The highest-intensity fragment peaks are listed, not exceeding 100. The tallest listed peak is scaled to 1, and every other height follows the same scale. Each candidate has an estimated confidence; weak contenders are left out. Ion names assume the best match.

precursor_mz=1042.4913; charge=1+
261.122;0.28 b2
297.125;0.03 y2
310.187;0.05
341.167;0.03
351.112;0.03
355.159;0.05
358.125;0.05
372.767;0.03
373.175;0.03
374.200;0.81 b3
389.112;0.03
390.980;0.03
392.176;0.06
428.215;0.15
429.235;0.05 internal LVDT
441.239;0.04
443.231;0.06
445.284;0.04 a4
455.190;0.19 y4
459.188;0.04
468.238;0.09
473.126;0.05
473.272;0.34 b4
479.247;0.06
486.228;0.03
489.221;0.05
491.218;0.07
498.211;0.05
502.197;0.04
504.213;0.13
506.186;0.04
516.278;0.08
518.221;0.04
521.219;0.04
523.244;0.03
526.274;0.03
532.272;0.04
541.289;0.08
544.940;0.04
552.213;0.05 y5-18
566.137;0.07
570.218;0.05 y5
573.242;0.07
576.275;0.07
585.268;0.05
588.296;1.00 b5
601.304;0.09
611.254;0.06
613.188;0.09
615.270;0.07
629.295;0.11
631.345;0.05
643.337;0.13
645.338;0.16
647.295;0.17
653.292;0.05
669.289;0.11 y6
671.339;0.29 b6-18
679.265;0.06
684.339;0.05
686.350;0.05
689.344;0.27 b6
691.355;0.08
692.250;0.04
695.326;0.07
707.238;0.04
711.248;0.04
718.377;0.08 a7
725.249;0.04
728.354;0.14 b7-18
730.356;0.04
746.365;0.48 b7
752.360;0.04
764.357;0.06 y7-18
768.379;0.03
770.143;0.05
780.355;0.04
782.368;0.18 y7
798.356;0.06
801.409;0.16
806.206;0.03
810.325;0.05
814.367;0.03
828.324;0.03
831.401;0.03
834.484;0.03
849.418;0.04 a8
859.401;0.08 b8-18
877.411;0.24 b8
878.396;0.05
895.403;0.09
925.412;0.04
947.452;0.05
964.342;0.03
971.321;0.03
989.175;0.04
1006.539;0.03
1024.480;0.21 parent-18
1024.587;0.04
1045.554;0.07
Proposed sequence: PYLVDTGMF
Confidence: 99%
Alternatives: none close
Elemental formula: C49H71N9O14S | Calculated monoisotopic mass: 1041.4841 Da | Bond coverage: 7 of 8 | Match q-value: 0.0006 | Protein: Retinol dehydrogenase 10 (RDH10, Q8IZV5) | Protein's organism: Homo sapiens | Observed mass: 1041.484 Da | Order taken from the database: P1-Y2

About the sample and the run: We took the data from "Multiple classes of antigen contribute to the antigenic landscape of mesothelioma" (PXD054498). Source organism: Homo sapiens. Pleural effusion cells lysed; HLA class I complexes immunoprecipitated with W6/32 on Protein A resin, eluted with 10% acetic acid, filtered through a 5 kDa cutoff; Evosep One Whisper 20 SPD, timsTOF Pro 2 DDA with iRT peptides. Sample details: material: pleural effusion cells; clinical group: epithelioid malignant pleural mesothelioma; extract: HLA class I peptides (W6/32 immunoprecipitation). The samples were not digested with a protease. Data were collected on Bruker Daltonics timsTOF series.